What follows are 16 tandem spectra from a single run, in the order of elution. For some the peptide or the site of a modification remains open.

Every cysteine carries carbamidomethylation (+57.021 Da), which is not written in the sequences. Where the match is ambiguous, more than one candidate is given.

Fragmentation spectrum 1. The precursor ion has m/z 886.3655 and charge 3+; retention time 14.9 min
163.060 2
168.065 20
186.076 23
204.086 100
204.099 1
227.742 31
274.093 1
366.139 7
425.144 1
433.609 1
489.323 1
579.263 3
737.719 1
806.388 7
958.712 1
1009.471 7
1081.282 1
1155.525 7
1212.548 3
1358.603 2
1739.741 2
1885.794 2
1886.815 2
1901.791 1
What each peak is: no assignments
Likeliest peptide: unidentified

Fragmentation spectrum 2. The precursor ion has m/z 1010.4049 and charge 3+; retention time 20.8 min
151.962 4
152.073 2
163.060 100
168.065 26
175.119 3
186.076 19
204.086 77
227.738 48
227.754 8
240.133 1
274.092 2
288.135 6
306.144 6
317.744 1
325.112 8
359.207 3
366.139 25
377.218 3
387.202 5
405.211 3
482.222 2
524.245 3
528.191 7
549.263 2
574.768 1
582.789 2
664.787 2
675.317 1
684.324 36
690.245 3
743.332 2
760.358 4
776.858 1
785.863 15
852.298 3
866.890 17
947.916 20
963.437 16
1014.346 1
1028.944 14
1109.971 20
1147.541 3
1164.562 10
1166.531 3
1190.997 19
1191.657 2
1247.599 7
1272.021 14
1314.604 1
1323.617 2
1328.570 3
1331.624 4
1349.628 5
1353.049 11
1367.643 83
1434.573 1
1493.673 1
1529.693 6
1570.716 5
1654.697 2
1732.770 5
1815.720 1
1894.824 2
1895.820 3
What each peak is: ox HexNAc-2H2O (168.065), y1 (175.119), ox HexNAc-H2O (186.076), ox HexNAc (204.086), b3-H2O (288.135), b3 (306.144), ox HexHexNAc (366.139), a4 (377.218), b4-H2O (387.202), b4 (405.211), Y2+++ (524.245), ox Hex2HexNAc (528.191), y5 (549.263), Y0++ (582.789), Y1++ (684.324), b8-NH3 (743.332), b8 (760.358), Y2++ (785.863), Y3++ (866.890), Y4++ (947.916), Y5++ (1028.944), Y0 (1164.562), Y1 (1367.643), Y2 (1570.716), Y3 (1732.770), Y4 (1894.824), Y4 M+1 (1895.820)
Likeliest peptide: FGTVPN[+1864.6342]GSTER, probability 90%
Calculated monoisotopic mass: 3028.1913 Da; Error: +0.5 ppm; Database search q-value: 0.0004

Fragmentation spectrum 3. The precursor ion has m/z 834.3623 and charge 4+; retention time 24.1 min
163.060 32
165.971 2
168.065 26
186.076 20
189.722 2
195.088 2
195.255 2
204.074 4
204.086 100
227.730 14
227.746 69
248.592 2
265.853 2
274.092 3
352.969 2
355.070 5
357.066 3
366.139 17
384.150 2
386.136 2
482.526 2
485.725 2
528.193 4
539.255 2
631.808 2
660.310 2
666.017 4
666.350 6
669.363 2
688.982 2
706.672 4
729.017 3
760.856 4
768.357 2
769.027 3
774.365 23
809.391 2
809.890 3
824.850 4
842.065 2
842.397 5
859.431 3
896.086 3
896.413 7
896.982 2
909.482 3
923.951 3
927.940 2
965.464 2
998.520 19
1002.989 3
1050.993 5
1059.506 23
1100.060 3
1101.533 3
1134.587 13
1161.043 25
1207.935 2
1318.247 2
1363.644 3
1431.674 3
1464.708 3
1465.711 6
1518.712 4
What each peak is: ox HexNAc-2H2O (168.065), ox HexNAc-H2O (186.076), ox HexNAc (204.086), ox HexHexNAc (366.139), b4-H2O (384.150), ox Hex2HexNAc (528.193), Y0+++ (706.672), Y1+++ (774.365), y15++ (809.391), y15++ M+1 (809.890), y9 (909.482), y18-NH3++ (965.464), Y0++ (1059.506), y11 (1134.587), Y1++ (1161.043), y13 (1431.674), y14 (1518.712)
Likeliest peptide: N[+1216.4229]GTEVVSCHPQGSTAGVVYR, probability 90%
Calculated monoisotopic mass: 3333.4189 Da; Error: +0.4 ppm; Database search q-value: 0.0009

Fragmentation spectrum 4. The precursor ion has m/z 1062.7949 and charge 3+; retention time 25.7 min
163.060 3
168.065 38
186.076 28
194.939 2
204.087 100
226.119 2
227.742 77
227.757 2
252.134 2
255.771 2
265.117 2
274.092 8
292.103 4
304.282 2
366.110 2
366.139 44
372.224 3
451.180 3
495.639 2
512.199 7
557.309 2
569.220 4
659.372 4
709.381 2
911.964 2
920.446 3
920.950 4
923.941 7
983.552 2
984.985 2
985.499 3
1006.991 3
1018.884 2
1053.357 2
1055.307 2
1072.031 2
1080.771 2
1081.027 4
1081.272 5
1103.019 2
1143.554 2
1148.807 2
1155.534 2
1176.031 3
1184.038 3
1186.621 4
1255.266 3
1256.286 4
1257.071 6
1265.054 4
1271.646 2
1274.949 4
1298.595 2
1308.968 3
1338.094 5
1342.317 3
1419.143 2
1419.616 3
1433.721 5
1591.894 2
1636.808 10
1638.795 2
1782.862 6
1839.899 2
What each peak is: ox HexNAc-2H2O (168.065), ox HexNAc-H2O (186.076), ox HexNAc (204.087), internal GPA (226.119), b2 (265.117), ox HexHexNAc (366.139), y4 (372.224), b4 (451.180), ox HexHexNAcFuc (512.199), y7 (659.372), Y2++ (920.446), Y2++ M+1 (920.950), y10 (983.552), Y0 (1433.721), Y1 (1636.808), Y1+Fuc (1782.862), Y2 (1839.899)
Likeliest peptide: YTADPNITSVGPAK carrying about 1753 Da of N-glycan of unsettled composition, probability 90%

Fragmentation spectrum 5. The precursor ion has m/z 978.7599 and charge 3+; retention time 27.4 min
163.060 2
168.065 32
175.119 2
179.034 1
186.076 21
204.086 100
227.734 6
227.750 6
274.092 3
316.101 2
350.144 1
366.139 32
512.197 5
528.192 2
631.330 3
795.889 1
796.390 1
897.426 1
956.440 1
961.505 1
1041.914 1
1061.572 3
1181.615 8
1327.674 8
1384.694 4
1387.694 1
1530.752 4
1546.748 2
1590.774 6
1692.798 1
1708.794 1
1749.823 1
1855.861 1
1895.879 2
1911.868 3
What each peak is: no assignments
Likeliest peptide: unknown

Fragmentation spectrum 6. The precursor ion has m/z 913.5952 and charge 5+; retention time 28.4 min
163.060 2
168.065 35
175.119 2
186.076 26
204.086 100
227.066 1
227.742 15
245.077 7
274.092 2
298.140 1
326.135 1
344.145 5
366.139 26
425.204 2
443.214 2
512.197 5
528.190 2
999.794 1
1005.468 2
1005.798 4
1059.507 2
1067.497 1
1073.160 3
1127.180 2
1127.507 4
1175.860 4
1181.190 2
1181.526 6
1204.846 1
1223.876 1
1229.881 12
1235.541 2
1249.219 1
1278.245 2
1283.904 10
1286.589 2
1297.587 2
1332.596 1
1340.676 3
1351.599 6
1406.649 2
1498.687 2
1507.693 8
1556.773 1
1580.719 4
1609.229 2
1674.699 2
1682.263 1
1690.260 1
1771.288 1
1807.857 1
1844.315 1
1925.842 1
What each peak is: ox HexNAc-2H2O (168.065), y1 (175.119), ox HexNAc-H2O (186.076), ox HexNAc (204.086), b2-H2O (227.066), b2 (245.077), b3-H2O (326.135), b3 (344.145), ox HexHexNAc (366.139), b4-H2O (425.204), b4 (443.214), ox HexHexNAcFuc (512.197), ox Hex2HexNAc (528.190), Y1+++ (1005.468), Y1+++ M+1 (1005.798), Y2+++ (1073.160), Y3+++ (1127.180), Y3+++ M+1 (1127.507), Y4+++ (1181.190), Y4+++ M+1 (1181.526), Y1++ (1507.693), Y1+Fuc++ (1580.719), Y2++ (1609.229), b14 (1674.699), Y2+Fuc++ (1682.263), Y3++ (1690.260), Y4++ (1771.288)
Likeliest peptide: EDVVFTCQVEHDSQPAITENHTVR with an N-glycan of about 1753 Da, composition not settled, probability 90%

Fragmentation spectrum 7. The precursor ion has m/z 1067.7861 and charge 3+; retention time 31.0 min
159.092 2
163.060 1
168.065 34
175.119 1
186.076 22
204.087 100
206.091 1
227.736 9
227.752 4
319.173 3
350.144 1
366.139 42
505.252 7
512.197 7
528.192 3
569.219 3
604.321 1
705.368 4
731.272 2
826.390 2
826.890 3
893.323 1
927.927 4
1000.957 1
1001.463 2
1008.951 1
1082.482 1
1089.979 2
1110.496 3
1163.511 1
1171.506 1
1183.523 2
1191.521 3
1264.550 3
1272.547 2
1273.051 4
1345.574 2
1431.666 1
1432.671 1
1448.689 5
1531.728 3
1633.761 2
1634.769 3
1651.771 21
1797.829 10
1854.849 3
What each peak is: immonium W (159.092), ox HexNAc-2H2O (168.065), y1 (175.119), ox HexNAc-H2O (186.076), ox HexNAc (204.087), y3 (319.173), ox HexHexNAc (366.139), y4 (505.252), ox HexHexNAcFuc (512.197), ox Hex2HexNAc (528.192), y5 (604.321), y6 (705.368), Y1++ (826.390), Y1++ M+1 (826.890), Y2++ (927.927), Y2+Fuc++ (1000.957), Y2+Fuc++ M+1 (1001.463), Y3++ (1008.951), Y4++ (1089.979), Y0 (1448.689), Y1 (1651.771), Y1+Fuc (1797.829), Y2 (1854.849)
Likeliest peptide: ETWNNVTVWGSR carrying about 1753 Da of N-glycan of unsettled composition, probability 90%

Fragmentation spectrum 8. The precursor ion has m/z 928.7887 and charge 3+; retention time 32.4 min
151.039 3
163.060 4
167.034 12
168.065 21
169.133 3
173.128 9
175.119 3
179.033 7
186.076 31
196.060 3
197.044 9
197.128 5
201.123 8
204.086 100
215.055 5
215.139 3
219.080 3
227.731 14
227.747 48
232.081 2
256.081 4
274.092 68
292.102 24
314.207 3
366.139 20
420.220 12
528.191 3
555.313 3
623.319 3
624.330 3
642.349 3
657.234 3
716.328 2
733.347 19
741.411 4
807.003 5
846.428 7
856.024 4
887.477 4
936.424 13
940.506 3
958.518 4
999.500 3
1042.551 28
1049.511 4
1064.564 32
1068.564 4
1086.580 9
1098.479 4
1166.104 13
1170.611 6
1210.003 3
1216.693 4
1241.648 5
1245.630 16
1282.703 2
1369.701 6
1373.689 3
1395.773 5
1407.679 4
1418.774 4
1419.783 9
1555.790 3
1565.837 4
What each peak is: ox HexNAc-2H2O (168.065), internal PV-CO (169.133), a2 (173.128), y1 (175.119), ox HexNAc-H2O (186.076), internal PV (197.128), b2 (201.123), ox HexNAc (204.086), internal LT (215.139), ox NeuAc-H2O (274.092), ox NeuAc (292.102), b3 (314.207), ox HexHexNAc (366.139), y4 (420.220), b6-H2O (555.313), b7-H2O (642.349), ox HexHexNAcNeuAc (657.234), y7 (733.347), b8-H2O (741.411), y8 (846.428), b9 (887.477), b10-H2O (940.506), b10 (958.518), y10 (1042.551), Y0++ (1064.564), b11-H2O (1068.564), b11 (1086.580), Y1++ (1166.104), y11 (1170.611), y12 (1241.648), b13 (1282.703), y13 (1369.701), b14 (1395.773)
Likeliest peptide: TVLTGTSVQAQPVLPTDSASR and O-linked sugar of composition HexNAc1Hex1NeuAc1 (+656.228 Da), position not fixed by the fragments, probability 90%

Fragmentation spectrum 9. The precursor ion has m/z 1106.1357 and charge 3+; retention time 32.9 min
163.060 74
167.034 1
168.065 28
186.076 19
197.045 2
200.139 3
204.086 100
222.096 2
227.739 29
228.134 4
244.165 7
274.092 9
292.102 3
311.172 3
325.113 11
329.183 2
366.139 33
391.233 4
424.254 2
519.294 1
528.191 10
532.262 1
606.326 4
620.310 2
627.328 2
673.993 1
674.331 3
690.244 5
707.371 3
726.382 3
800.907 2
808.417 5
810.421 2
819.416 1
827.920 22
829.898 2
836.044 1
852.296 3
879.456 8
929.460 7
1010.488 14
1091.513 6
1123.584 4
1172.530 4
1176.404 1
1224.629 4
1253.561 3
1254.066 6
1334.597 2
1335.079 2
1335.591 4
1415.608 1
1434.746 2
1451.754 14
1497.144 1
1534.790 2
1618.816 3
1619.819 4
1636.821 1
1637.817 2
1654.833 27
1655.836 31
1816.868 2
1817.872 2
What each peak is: ox HexNAc-2H2O (168.065), ox HexNAc-H2O (186.076), a2 (200.139), ox HexNAc (204.086), b2 (228.134), y2 (244.165), b3-H2O (311.172), b3 (329.183), ox HexHexNAc (366.139), y3 (391.233), b4-H2O (424.254), y4 (519.294), ox Hex2HexNAc (528.191), y5 (606.326), Y3+++ (673.993), Y3+++ M+1 (674.331), y6 (707.371), Y0++ (726.382), y7 (808.417), Y1++ (827.920), y8 (879.456), Y2++ (929.460), y9 (1010.488), Y4++ (1091.513), y10 (1123.584), Y5++ (1172.530), y11 (1224.629), Y0 (1451.754), Y1 (1654.833), Y1 M+1 (1655.836)
Likeliest peptide: NLTLMATTSQFPK with an N-glycan of about 1865 Da, composition not settled, probability 90%

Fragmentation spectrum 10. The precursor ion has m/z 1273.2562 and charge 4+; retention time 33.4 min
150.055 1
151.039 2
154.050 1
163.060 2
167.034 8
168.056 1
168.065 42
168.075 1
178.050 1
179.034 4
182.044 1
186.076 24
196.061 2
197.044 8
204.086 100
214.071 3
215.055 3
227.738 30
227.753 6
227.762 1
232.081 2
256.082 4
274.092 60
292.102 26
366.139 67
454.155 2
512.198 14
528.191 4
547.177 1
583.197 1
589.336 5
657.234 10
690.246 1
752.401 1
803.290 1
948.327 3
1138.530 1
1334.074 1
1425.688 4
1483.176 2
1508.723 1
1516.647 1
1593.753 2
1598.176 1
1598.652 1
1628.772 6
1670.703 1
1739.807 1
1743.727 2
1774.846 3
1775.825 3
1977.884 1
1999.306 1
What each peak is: no assignments
Likeliest peptide: unidentified

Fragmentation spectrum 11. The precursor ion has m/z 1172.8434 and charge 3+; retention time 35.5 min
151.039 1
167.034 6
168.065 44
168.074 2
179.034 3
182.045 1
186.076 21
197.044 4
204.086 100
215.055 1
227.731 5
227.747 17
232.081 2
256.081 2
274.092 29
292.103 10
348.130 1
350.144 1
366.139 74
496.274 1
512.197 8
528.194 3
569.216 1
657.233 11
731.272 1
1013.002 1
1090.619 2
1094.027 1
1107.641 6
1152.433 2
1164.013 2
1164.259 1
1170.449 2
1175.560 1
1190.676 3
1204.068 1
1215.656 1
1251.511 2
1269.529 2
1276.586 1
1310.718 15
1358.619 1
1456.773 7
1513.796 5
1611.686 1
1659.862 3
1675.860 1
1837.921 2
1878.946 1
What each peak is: no assignments
Likeliest peptide: no confident match

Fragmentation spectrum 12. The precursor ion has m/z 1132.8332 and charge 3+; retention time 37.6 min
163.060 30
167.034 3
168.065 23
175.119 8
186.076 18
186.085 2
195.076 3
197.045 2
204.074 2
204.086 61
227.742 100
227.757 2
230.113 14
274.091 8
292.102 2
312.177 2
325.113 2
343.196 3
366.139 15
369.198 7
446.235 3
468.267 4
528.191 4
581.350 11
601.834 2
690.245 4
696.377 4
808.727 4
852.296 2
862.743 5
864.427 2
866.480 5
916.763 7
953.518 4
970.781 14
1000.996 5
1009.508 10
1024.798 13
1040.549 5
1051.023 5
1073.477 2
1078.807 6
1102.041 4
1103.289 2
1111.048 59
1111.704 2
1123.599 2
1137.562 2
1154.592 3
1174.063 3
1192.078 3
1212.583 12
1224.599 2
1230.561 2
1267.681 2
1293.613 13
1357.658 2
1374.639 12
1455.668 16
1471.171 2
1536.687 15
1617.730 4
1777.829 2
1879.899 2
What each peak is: ox HexNAc-2H2O (168.065), y1 (175.119), ox HexNAc-H2O (186.076), ox HexNAc (204.086), b2 (230.113), y2 (312.177), b3 (343.196), ox HexHexNAc (366.139), y3 (369.198), y4 (468.267), ox Hex2HexNAc (528.191), y5 (581.350), y6 (696.377), Y2+++ (808.727), Y3+++ (862.743), b7 (864.427), y8 (866.480), Y4+++ (916.763), y9 (953.518), Y5+++ (970.781), Y0++ (1009.508), y10 (1040.549), Y1++ (1111.048), y11-NH3 (1137.562), y11 (1154.592), Y2++ (1212.583), y12 (1267.681), Y3++ (1293.613), Y4++ (1374.639), Y5++ (1455.668)
Likeliest peptide: TQLTCFLNSSGIDIVGHR with an N-glycan of about 1378 Da, composition not settled, probability 90%

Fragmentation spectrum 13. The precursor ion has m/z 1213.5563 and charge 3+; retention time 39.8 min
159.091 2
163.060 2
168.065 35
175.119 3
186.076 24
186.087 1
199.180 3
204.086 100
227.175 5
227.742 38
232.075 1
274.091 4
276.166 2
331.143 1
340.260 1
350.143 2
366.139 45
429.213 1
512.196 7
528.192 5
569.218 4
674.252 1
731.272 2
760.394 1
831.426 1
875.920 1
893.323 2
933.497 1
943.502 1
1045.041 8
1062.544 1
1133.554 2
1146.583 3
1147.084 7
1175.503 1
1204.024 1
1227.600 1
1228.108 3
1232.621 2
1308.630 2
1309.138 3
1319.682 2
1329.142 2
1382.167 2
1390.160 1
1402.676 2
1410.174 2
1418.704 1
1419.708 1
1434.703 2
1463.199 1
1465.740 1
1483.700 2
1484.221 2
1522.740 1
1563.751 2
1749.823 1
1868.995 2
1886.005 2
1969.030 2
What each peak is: immonium W (159.091), ox HexNAc-2H2O (168.065), y1 (175.119), ox HexNAc-H2O (186.076), a2 (199.180), ox HexNAc (204.086), b2 (227.175), y2 (276.166), b3 (340.260), ox HexHexNAc (366.139), internal IWE (429.213), ox HexHexNAcFuc (512.196), ox Hex2HexNAc (528.192), Y0++ (943.502), Y1++ (1045.041), Y2++ (1146.583), Y2++ M+1 (1147.084), Y3++ (1227.600), Y3++ M+1 (1228.108), Y4++ (1308.630), Y4++ M+1 (1309.138), Y0 (1886.005)
Likeliest peptide: ILIWEDGSLEINNITR carrying about 1753 Da of N-glycan of unsettled composition, probability 90%

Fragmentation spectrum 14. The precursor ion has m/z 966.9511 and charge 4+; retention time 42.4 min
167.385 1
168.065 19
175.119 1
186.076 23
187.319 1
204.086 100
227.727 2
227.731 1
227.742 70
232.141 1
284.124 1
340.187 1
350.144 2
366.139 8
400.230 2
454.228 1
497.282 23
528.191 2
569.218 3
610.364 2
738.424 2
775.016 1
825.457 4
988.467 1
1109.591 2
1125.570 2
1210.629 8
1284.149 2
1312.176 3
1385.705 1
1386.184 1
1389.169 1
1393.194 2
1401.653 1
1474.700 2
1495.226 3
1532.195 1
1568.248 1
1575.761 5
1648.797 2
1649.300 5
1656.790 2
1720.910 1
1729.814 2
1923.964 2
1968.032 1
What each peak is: ox HexNAc-2H2O (168.065), y1 (175.119), ox HexNAc-H2O (186.076), ox HexNAc (204.086), y2 (232.141), internal PGE (284.124), internal EPL (340.187), ox HexHexNAc (366.139), y4 (400.230), b5 (454.228), y5 (497.282), ox Hex2HexNAc (528.191), y6 (610.364), y8 (738.424), y9 (825.457), Y1++ (1210.629), Y2++ (1312.176), Y3++ (1393.194), b17 (1720.910), b20-H2O (1968.032)
Likeliest peptide: IGPGEPLELLCNVSGALPPAGR, glycosylated (about 1648 Da of glycan, composition uncertain), probability 90%

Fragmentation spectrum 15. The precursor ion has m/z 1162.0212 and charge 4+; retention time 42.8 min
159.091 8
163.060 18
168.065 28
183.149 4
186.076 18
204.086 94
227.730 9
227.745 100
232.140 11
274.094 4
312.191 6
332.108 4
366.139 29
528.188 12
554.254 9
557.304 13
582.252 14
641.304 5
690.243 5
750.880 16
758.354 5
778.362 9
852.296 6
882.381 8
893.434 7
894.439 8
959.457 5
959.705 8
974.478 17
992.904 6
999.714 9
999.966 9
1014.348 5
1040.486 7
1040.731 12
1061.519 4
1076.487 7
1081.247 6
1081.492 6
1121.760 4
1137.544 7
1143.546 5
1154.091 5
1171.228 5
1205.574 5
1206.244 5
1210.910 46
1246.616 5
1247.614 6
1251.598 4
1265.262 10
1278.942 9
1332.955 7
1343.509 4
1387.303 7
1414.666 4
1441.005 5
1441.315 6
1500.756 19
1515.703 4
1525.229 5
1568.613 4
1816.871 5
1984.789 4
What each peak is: ox HexNAc-2H2O (168.065), ox HexNAc-H2O (186.076), ox HexNAc (204.086), y2 (232.140), internal PTL (312.191), b3 (332.108), ox HexHexNAc (366.139), ox Hex2HexNAc (528.188), a5 (554.254), b5 (582.252), y5 (641.304), y12++ (758.354), y6 (778.362), b8 (893.434), b8 M+1 (894.439), y8 (974.478), Y3++++ (999.714), Y3++++ M+1 (999.966), b10 (1061.519), y9 (1137.544), Y1+++ (1210.910), b12 (1246.616), b12 M+1 (1247.614), y10 (1251.598), y11 (1414.666), y12 (1515.703)
Likeliest peptide: TDDLHPTLPAGQYYLN[+1216.4229]ITYNYPVHFFDGR with an M+1 precursor, probability 90%
Calculated monoisotopic mass: 4643.0538 Da; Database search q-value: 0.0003

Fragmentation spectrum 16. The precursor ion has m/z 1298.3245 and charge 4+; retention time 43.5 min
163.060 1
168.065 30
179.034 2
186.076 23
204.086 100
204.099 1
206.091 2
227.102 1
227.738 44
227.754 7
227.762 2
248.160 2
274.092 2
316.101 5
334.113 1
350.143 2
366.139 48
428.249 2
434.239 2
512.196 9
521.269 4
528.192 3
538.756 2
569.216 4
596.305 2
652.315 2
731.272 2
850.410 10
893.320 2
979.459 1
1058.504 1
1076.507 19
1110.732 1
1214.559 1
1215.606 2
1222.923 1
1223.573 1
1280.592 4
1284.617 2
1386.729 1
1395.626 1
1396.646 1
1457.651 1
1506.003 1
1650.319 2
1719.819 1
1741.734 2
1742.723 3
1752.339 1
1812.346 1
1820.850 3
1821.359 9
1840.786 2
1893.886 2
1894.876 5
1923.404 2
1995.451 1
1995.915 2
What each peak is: ox HexNAc-2H2O (168.065), ox HexNAc-H2O (186.076), ox HexNAc (204.086), internal PE (227.102), y2 (248.160), ox HexHexNAc (366.139), b4 (428.249), y3 (434.239), ox HexHexNAcFuc (512.196), y4 (521.269), ox Hex2HexNAc (528.192), y9++ (538.756), b6-NH3 (596.305), y5 (652.315), y7 (850.410), y8 (979.459), y9-H2O (1058.504), y9 (1076.507), y10 (1223.573), y11 (1280.592), y12 (1395.626), y15 (1741.734), y15 M+1 (1742.723), Y1++ (1820.850), Y1++ M+1 (1821.359), y16 (1840.786), Y1+Fuc++ (1893.886)
Likeliest peptide: QSIVNATANLGQSVTLVCDADGFPEPTMSWTK carrying about 1753 Da of N-glycan of unsettled composition, probability 90%

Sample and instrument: The proteins had been digested by trypsin. Fragmentation type: HCD.